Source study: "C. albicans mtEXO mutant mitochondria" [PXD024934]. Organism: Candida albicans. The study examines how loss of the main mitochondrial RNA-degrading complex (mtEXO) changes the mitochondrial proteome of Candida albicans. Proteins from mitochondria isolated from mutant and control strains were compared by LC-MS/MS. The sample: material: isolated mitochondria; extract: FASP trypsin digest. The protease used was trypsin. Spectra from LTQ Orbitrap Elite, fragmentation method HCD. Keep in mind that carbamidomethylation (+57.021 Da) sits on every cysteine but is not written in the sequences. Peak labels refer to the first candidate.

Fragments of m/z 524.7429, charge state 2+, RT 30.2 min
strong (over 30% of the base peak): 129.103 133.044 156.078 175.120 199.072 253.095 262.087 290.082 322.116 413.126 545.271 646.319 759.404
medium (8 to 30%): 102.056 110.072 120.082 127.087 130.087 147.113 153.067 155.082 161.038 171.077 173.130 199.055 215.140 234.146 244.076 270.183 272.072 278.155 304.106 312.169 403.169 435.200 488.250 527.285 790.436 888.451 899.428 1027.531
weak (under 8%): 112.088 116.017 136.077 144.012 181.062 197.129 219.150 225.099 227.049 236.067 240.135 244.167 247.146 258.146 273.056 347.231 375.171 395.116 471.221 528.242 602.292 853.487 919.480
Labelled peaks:
175.120  y1 +R
488.250  y4 +PTD
545.271  y5 +G
646.319  y6 +T
759.404  y7 +I
888.451  y8 +E
290.082  b2 +CE
403.169  b3 +I
471.221  y4-NH3
528.242  y5-NH3
272.072  b2-H2O
133.044  a1
262.087  a2
375.171  a3
127.087  internal GP-CO
155.082  internal GP
197.129  internal IT-H2O
215.140  internal IT
102.056  imm E
112.088  imm R-NH3
Interpretation: CEITGPTDR
Match confidence: very strong
Modifications: only the fixed ones; Formula: C41H69N13O17S; Calculated monoisotopic mass: 1047.4655 Da; Precursor mass error: +5.5 ppm; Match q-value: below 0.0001; Protein match: Malate synthase (MLS1, Q5APD2); Location: 97-105; Protein's organism: Candida albicans; Observed mass: 1047.471 Da; Residues whose order the peaks leave open: P6-D8